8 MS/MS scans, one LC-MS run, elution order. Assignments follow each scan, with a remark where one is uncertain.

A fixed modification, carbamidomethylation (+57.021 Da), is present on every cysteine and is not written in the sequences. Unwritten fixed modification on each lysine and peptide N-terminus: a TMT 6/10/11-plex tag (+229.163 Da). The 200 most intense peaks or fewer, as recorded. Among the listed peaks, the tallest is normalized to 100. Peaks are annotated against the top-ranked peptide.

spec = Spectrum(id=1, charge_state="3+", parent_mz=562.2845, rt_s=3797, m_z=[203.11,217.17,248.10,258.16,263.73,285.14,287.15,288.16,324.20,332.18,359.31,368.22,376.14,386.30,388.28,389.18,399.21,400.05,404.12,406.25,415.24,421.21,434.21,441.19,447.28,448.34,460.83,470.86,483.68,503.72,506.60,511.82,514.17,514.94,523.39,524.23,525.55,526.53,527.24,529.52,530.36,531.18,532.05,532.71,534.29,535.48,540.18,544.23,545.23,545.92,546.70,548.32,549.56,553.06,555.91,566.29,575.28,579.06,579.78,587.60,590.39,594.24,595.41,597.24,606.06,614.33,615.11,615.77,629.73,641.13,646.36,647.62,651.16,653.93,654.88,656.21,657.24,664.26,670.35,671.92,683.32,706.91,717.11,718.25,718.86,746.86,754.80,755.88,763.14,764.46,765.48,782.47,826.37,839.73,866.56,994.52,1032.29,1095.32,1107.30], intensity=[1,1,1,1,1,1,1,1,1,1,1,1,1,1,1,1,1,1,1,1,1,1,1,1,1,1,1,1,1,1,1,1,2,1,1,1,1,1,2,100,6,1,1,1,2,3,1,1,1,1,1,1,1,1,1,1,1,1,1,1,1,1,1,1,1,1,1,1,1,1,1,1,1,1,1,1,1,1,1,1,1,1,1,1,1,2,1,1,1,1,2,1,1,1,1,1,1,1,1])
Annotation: -
Putative peptide: no confident match

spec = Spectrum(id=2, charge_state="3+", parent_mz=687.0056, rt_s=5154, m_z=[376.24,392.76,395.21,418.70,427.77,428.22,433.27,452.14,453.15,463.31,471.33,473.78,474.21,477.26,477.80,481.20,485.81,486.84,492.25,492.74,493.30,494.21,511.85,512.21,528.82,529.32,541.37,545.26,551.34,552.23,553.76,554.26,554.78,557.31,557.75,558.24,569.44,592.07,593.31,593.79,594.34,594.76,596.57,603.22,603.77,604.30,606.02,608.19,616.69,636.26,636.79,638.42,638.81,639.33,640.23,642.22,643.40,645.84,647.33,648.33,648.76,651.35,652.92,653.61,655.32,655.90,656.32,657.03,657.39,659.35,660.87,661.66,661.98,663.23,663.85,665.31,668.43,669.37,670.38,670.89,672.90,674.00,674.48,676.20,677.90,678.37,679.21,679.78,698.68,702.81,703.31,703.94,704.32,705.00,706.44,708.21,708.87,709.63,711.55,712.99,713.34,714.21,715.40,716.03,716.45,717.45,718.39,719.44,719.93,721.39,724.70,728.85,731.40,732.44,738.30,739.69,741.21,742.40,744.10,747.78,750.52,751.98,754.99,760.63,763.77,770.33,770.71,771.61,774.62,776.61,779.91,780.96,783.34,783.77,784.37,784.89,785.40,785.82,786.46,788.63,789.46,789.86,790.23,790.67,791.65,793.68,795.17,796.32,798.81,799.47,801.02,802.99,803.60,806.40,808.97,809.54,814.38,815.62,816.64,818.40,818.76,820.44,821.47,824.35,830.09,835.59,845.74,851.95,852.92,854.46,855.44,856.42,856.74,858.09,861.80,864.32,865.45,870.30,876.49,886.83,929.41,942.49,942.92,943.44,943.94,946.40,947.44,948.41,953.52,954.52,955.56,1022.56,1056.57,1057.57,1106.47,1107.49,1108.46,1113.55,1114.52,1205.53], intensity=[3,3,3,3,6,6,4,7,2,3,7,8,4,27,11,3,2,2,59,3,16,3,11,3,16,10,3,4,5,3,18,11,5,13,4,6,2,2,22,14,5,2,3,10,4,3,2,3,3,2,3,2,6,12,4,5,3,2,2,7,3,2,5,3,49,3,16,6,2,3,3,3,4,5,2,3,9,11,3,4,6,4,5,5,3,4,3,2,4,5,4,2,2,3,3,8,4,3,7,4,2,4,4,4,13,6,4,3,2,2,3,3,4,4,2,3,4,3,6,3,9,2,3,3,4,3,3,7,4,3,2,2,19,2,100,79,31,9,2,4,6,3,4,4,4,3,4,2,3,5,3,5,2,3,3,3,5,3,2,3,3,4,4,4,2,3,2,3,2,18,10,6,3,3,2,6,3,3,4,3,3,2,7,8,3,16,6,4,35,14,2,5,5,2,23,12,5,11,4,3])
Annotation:
m/z 395.21: y3+
m/z 471.33: b2+
m/z 477.26: b7++
m/z 492.25: y4+
m/z 553.76: y8++
m/z 557.31: b8++
m/z 603.22: y9++
m/z 655.32: y5+
m/z 668.43: b5+
m/z 783.34: y6+
m/z 784.37: b11++
m/z 854.46: b6+
m/z 855.44: b6+ isotope
m/z 946.40: y7+
m/z 947.44: y7+ isotope
m/z 953.52: b7+
m/z 954.52: b7+ isotope
m/z 1106.47: y8+
m/z 1107.49: y8+ isotope
m/z 1113.55: b8+
m/z 1114.52: b8+ isotope
m/z 1205.53: y9+
Putative peptide: IQS[Dehydrated]GAWVCYQYPGYR, 0.80

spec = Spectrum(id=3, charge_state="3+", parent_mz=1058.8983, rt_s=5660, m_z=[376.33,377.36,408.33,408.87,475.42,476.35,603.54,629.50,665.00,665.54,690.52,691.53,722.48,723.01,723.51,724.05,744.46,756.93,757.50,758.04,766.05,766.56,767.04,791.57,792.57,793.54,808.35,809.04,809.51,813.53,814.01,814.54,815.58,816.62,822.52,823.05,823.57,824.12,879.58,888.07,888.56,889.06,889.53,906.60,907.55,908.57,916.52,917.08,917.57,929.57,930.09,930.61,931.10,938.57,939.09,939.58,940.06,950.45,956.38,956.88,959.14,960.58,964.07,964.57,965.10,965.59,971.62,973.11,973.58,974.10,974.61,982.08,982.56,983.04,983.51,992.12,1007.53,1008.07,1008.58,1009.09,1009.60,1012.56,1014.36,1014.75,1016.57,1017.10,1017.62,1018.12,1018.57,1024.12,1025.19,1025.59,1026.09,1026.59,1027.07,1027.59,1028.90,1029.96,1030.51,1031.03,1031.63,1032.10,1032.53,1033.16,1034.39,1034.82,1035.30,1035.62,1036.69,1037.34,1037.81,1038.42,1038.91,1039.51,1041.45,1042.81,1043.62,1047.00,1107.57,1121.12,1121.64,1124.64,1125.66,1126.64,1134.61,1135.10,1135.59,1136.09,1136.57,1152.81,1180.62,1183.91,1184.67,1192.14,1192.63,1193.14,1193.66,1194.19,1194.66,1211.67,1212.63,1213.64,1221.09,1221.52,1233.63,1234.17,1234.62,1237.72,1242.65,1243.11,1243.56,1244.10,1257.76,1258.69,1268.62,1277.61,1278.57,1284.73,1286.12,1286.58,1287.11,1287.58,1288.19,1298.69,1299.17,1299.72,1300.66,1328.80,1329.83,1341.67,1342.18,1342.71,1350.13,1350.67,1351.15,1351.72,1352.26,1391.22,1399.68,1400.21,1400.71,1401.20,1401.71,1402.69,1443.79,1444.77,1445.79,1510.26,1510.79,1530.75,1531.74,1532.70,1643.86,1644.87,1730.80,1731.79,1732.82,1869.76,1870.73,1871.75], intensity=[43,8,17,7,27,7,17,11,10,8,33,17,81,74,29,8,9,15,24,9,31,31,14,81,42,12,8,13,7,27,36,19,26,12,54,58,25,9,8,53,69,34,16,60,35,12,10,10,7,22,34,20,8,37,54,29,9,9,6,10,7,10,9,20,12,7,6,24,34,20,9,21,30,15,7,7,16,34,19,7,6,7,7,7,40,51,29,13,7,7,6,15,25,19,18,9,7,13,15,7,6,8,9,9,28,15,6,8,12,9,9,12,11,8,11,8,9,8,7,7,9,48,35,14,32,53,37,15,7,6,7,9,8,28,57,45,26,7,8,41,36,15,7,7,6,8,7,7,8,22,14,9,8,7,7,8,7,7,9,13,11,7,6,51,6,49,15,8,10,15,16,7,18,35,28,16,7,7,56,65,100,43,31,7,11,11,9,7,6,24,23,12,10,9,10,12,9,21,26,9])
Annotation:
m/z 376.33: y1+
m/z 377.36: y1+ isotope
m/z 408.33: b3++
m/z 475.42: y2+
m/z 476.35: y2+ isotope
m/z 603.54: y3+
m/z 665.54: b8++
m/z 690.52: y4+
m/z 691.53: y4+ isotope
m/z 723.01: b9++
m/z 766.05: y12++
m/z 791.57: y5+
m/z 792.57: y5+ isotope
m/z 815.58: b3+
m/z 816.62: b3+ isotope
m/z 822.52: y13++
m/z 888.56: b12++
m/z 906.60: y6+
m/z 907.55: y6+ isotope
m/z 930.09: b13-H2O++
m/z 939.09: b13++
m/z 959.14: y16++
m/z 973.58: b14-H2O++
m/z 982.56: b14++
m/z 1017.10: b15-H2O++
m/z 1026.09: b15++
m/z 1043.62: b5+
m/z 1124.64: y8+
m/z 1125.66: y8+ isotope
m/z 1135.10: b17++
m/z 1180.62: y20++
m/z 1192.63: b18++
m/z 1211.67: y9+
m/z 1212.63: y9+ isotope
m/z 1234.17: b19-H2O++
m/z 1243.11: b19++
m/z 1286.58: b20++
m/z 1298.69: y10+
m/z 1329.83: b8+
m/z 1350.67: b21++
m/z 1391.22: b22-H2O++
m/z 1399.68: y11+
m/z 1400.71: b22++
m/z 1530.75: y12+
m/z 1531.74: y12+ isotope
m/z 1643.86: y13+
Putative peptide: LKDLN[Deamidated]SQADSLMTSSAFDTSQVK, 0.40; LKDLNSQ[Deamidated]ADSLMTSSAFDTSQVK, 0.40
The fragments leave the site open.

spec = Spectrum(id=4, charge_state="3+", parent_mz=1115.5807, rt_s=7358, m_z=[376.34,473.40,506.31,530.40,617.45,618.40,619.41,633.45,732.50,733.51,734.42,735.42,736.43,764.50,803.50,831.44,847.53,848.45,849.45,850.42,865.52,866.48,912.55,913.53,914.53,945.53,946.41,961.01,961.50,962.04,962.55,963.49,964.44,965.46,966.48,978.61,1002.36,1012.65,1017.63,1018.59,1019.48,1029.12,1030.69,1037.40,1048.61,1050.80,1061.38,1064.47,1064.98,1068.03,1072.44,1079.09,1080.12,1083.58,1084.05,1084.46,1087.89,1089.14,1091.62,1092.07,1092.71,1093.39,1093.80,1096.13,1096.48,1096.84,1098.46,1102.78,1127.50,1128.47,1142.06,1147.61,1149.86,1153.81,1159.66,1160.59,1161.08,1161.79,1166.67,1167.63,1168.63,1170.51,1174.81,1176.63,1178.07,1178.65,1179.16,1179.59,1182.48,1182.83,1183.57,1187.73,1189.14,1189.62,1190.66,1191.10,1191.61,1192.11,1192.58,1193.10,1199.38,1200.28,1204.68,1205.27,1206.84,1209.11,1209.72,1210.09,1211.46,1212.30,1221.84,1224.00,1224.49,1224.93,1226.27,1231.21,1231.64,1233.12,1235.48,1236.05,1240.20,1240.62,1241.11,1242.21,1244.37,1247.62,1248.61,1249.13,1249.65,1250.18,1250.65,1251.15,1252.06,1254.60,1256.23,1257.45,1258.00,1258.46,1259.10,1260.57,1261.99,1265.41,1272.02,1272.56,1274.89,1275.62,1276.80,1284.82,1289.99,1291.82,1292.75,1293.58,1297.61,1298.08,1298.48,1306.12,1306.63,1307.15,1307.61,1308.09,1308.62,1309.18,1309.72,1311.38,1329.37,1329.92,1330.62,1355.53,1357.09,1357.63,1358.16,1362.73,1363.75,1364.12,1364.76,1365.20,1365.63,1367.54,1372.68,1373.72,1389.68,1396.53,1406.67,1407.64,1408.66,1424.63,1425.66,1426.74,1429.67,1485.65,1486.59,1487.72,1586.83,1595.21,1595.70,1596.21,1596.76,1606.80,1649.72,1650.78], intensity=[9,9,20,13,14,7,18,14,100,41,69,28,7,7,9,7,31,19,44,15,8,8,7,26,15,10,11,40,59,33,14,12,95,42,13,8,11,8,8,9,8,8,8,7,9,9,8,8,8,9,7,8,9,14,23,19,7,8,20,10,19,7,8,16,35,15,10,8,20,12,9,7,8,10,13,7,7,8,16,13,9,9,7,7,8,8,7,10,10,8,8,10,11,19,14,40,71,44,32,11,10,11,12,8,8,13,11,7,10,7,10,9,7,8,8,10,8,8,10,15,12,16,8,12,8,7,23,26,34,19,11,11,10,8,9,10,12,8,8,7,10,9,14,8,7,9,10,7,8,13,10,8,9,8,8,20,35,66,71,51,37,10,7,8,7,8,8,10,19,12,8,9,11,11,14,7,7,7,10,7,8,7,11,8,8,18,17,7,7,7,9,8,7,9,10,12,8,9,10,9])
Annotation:
m/z 376.34: y1+
m/z 506.31: b2+
m/z 619.41: b3+
m/z 633.45: y4+
m/z 732.50: y5+
m/z 733.51: y5+ isotope
m/z 734.42: b4+
m/z 735.42: b4+ isotope
m/z 831.44: b5-H2O+
m/z 847.53: y6+
m/z 848.45: y6+ isotope
m/z 849.45: b5+
m/z 850.42: b5+ isotope
m/z 912.55: y13++
m/z 946.41: b6-H2O+
m/z 961.50: y14++
m/z 964.44: b6+
m/z 965.46: b6+ isotope
m/z 1017.63: y15++
m/z 1127.50: b7+
m/z 1128.47: b7+ isotope
m/z 1187.73: y7-NH3+
m/z 1191.61: y18++
m/z 1224.49: b8+
m/z 1248.61: y19++
m/z 1249.65: b18++
m/z 1291.82: y8+
m/z 1292.75: y8+ isotope
m/z 1306.63: y20++
m/z 1307.61: b19++
m/z 1363.75: y21++
m/z 1406.67: b10-H2O+
m/z 1424.63: b10+
m/z 1425.66: b10+ isotope
Putative peptide: FELN[Deamidated]DDYPSLPSMGWASKDVGSLK, 0.95
Matched intensity: 34%
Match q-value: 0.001
From protein: Beta-crystallin A2 (CRYBA2, P26444)
Location: 121-144

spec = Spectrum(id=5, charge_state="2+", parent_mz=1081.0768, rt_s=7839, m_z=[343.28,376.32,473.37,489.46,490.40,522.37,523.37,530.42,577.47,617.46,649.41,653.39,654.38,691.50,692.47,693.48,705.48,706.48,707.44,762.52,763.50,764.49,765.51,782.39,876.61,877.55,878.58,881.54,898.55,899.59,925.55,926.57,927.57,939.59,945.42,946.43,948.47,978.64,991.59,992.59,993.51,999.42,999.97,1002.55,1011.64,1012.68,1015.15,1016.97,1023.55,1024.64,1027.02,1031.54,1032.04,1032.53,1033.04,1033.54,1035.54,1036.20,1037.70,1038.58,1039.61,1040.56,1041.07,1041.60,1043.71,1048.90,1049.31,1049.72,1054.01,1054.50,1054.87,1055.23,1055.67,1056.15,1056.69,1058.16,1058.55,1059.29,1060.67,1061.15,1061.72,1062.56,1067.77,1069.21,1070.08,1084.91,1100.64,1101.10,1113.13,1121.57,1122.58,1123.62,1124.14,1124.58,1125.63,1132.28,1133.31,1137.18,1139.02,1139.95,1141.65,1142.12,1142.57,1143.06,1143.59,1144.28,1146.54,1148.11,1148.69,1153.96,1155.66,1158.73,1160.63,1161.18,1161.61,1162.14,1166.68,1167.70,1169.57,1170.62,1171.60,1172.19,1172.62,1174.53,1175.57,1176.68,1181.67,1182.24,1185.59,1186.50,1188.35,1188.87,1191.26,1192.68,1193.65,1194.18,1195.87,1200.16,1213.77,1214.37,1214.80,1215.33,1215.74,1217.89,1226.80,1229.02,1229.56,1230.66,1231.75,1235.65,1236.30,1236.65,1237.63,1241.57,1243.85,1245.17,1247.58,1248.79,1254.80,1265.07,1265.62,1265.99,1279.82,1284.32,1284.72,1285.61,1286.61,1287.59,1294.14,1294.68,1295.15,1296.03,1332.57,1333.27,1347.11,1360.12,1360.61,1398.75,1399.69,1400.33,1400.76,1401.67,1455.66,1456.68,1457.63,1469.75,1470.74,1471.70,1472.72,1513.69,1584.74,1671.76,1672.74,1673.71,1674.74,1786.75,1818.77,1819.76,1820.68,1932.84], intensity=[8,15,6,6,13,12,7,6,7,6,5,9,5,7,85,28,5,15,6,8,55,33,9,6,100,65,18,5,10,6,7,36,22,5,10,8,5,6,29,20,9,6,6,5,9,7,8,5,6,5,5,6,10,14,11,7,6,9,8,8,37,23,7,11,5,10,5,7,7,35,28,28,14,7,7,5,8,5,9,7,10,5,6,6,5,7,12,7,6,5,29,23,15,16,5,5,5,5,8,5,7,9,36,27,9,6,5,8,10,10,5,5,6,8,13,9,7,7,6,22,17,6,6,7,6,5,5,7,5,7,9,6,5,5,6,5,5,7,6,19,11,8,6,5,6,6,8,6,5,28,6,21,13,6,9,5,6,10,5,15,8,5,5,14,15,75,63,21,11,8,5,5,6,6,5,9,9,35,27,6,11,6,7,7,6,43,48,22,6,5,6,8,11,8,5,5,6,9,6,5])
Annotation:
m/z 343.28: b1+
m/z 376.32: y1+
m/z 489.46: y2+
m/z 490.40: b2+
m/z 577.47: b3+
m/z 649.41: y3+
m/z 692.47: b4+
m/z 693.48: b4+ isotope
m/z 706.48: y4+
m/z 707.44: y4+ isotope
m/z 763.50: y5+ or b5+
m/z 876.61: y6+
m/z 877.55: y6+ isotope
m/z 898.55: a6+
m/z 926.57: b6+
m/z 927.57: b6+ isotope
m/z 991.59: y7+
m/z 992.59: y7+ isotope
m/z 1011.64: a7+
m/z 1039.61: b7+
m/z 1040.56: b7+ isotope
m/z 1122.58: y8+
m/z 1123.62: y8+ isotope
m/z 1170.62: b8+
m/z 1171.60: b8+ isotope
m/z 1235.65: y9+
m/z 1285.61: b9+
m/z 1286.61: b9+ isotope
m/z 1398.75: y10+
m/z 1399.69: y10+ isotope
m/z 1469.75: y11+
m/z 1470.74: y11+ isotope
m/z 1584.74: y12+
m/z 1672.74: b13+
m/z 1673.71: b13+ isotope
Putative peptide: LFSN[Deamidated]AYLMDLGGCIK, 0.85
Matched intensity: 42%
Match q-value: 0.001
From protein: Aldehyde dehydrogenase 1A1 (ALDH1A1, P48644)
Location: 114-128

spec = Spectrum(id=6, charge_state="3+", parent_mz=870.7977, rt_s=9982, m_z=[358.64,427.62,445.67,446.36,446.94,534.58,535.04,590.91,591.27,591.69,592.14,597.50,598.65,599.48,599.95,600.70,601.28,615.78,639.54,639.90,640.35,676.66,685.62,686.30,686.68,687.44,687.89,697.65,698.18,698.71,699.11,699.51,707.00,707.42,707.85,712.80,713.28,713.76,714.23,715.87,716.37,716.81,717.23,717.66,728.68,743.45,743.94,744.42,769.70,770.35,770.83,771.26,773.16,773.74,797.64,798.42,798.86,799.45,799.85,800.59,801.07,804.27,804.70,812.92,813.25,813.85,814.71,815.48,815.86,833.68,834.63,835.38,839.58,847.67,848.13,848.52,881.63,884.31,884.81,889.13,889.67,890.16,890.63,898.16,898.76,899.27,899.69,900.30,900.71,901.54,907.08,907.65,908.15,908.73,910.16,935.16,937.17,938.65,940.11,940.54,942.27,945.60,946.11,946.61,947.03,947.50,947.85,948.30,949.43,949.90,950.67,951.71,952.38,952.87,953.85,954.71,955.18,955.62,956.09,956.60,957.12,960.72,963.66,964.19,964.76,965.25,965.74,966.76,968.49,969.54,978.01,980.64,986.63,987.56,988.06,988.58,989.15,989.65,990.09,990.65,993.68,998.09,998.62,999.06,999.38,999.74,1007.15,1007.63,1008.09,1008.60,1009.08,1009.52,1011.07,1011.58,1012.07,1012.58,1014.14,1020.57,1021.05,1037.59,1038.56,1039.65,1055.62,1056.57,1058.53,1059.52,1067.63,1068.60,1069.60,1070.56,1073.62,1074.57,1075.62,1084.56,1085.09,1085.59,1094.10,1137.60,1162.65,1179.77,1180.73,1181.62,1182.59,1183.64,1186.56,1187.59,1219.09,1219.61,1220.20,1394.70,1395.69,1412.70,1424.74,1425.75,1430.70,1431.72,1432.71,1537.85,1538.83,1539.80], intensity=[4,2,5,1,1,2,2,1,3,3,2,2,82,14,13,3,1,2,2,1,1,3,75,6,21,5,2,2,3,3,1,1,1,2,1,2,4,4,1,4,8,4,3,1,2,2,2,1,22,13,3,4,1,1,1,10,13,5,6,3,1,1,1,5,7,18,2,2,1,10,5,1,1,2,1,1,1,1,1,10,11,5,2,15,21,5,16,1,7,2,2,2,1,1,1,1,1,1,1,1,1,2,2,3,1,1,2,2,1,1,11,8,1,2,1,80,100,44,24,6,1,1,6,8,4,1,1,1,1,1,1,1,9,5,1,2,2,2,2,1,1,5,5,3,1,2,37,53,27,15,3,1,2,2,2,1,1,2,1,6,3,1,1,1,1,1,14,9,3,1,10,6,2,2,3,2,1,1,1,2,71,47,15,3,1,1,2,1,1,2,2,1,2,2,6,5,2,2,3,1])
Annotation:
m/z 598.65: y4+
m/z 599.48: y4+ isotope
m/z 676.66: b4+
m/z 685.62: y5+
m/z 713.28: b10++
m/z 769.70: b11++
m/z 798.86: y6+
m/z 898.16: b14-H2O++
m/z 954.71: b6+
m/z 986.63: y8+
m/z 987.56: y8+ isotope
m/z 1007.15: b16++
m/z 1067.63: b7+
m/z 1068.60: b7+ isotope
m/z 1073.62: y9+
m/z 1074.57: y9+ isotope
m/z 1180.73: b8+
m/z 1181.62: b8+ isotope
Putative peptide: GLFEYDLLPFLSSTISPYYR, 0.99
Matched intensity: 39%
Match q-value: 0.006
Termini: one end was not made by the enzyme

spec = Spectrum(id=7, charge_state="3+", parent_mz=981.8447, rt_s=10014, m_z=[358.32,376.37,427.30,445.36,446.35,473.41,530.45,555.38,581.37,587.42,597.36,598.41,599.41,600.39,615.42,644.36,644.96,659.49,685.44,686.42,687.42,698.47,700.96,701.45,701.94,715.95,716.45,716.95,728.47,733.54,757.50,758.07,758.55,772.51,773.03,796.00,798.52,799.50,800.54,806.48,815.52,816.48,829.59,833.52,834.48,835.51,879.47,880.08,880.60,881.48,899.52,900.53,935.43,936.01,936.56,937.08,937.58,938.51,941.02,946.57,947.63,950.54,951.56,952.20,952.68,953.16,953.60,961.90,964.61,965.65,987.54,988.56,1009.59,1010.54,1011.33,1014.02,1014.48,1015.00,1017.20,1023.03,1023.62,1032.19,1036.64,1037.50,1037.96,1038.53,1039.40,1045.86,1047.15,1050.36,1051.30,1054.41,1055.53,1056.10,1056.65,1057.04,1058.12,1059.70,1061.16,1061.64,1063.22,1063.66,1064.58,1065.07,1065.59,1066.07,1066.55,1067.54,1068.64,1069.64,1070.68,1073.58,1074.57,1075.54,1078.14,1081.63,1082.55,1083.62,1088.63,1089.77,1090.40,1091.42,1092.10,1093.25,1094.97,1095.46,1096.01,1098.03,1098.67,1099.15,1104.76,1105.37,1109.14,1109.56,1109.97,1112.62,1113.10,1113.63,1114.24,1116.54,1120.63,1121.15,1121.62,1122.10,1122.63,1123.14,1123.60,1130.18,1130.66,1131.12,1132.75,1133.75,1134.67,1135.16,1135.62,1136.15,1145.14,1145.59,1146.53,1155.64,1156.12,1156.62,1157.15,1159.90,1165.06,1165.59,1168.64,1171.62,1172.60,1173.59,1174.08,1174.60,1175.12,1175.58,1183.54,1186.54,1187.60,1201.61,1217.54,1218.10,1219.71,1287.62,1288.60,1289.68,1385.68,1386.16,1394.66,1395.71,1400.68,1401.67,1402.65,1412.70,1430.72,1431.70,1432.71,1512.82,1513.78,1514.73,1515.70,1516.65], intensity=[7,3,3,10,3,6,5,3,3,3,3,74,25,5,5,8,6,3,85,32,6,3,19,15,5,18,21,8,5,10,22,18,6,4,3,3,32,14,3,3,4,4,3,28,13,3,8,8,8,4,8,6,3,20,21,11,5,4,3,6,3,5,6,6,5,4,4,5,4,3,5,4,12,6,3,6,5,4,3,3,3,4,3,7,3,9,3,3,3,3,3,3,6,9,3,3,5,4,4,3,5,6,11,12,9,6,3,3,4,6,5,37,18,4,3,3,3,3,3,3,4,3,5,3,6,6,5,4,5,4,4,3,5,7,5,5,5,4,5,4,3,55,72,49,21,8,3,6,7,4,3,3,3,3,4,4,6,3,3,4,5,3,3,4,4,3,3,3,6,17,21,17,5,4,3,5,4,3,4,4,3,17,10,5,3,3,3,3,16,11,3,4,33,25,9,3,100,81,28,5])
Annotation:
m/z 598.41: y4+
m/z 599.41: y4+ isotope
m/z 685.44: y5+
m/z 686.42: y5+ isotope
m/z 700.96: b10++
m/z 715.95: y12++
m/z 733.54: b5+
m/z 757.50: b11++
m/z 798.52: y6+
m/z 799.50: y6+ isotope
m/z 880.60: b6+
m/z 899.52: y7+
m/z 900.53: y7+ isotope
m/z 936.01: b14++
m/z 1009.59: b7+
m/z 1010.54: b7+ isotope
m/z 1064.58: b17-H2O++
m/z 1073.58: y9+
m/z 1074.57: y9+ isotope
m/z 1121.15: b18-H2O++
m/z 1172.60: b8+
m/z 1174.08: b19++
m/z 1287.62: b9+
m/z 1288.60: b9+ isotope
m/z 1400.68: b10+
m/z 1401.67: b10+ isotope
m/z 1430.72: y12+
m/z 1431.70: y12+ isotope
m/z 1513.78: b11+
m/z 1514.73: b11+ isotope
Putative peptide: FGEGLFEYDLLPFLSSTISPYYR, 0.90
Matched intensity: 45%
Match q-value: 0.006
Termini: one end was not made by the enzyme

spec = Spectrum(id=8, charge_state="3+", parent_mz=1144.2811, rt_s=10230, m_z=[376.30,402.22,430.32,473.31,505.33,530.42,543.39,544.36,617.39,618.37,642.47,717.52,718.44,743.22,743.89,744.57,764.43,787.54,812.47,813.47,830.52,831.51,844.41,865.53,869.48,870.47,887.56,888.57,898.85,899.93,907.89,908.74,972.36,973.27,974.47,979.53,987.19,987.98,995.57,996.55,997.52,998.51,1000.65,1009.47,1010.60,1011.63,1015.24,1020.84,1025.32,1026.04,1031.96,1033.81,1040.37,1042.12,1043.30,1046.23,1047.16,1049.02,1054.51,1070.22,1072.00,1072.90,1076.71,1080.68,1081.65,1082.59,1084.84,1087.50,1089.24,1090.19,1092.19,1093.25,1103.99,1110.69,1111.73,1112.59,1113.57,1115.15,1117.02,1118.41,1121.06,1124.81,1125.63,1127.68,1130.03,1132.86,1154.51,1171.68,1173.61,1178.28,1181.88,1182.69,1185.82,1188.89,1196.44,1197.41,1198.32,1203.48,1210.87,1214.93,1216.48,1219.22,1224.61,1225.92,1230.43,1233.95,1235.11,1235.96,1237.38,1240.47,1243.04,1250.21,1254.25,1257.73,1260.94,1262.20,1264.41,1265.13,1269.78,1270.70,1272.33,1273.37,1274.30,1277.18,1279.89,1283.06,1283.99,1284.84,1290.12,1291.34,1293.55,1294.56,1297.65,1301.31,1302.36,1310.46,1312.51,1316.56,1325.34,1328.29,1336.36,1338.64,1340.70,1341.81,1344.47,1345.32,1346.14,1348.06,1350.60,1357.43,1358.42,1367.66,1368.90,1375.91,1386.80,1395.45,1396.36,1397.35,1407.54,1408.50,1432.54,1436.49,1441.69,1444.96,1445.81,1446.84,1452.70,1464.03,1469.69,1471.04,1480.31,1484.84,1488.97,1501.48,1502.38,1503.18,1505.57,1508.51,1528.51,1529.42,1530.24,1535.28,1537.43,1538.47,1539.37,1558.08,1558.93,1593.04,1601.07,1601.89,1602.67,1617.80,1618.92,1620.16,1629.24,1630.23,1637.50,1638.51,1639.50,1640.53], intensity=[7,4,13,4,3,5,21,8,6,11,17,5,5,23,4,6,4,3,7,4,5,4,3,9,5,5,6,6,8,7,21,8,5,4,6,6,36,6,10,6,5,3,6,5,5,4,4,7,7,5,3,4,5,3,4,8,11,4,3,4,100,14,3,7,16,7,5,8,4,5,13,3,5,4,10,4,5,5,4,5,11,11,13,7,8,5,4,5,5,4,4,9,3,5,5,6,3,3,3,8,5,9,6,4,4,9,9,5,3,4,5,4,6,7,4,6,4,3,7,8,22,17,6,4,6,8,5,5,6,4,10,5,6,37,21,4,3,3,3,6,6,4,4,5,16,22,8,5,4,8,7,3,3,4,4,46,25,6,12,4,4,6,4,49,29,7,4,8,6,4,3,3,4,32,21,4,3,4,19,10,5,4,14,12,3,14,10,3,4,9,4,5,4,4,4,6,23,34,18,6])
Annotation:
m/z 376.30: y1+
m/z 430.32: b2+
m/z 505.33: y2+
m/z 543.39: b3+
m/z 544.36: b3+ isotope
m/z 618.37: y3+
m/z 642.47: b4+
m/z 717.52: y4+
m/z 743.22: y10++ or b5+
m/z 830.52: b6+
m/z 887.56: b7+
m/z 907.89: y13++ or b15-H2O++
m/z 995.57: y6+
m/z 996.55: y6+ isotope
m/z 1046.23: y15++
m/z 1081.65: y16++
m/z 1124.81: y7+
m/z 1125.63: b18++
m/z 1269.78: b10+
m/z 1301.31: y20++
m/z 1340.70: b11+
m/z 1341.81: b11+ isotope
m/z 1395.45: y22++
m/z 1407.54: b23++
m/z 1444.96: y23++
m/z 1464.03: b24++
m/z 1484.84: y10+
m/z 1501.48: y24++
m/z 1528.51: b25++
m/z 1558.08: y25++
Putative peptide: SIIVTSGPWVAFEQ[Deamidated]SNFRGEMFVLEK, 0.15; SIIVTSGPWVAFEQSN[Deamidated]FRGEMFVLEK, 0.10
The fragments leave the site open.

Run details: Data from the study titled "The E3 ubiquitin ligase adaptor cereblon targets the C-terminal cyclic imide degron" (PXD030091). The study covers Homo sapiens and Bos taurus. Experimental condition: material: eye lens; extract: tryptic peptides, high-pH reversed-phase fraction; fraction: 4. Peptides were produced with trypsin as the protease. Mass spectrometer: Orbitrap Fusion Lumos. Fragmentation method: CID. Expect fragment mass errors of up to 0.5 m/z.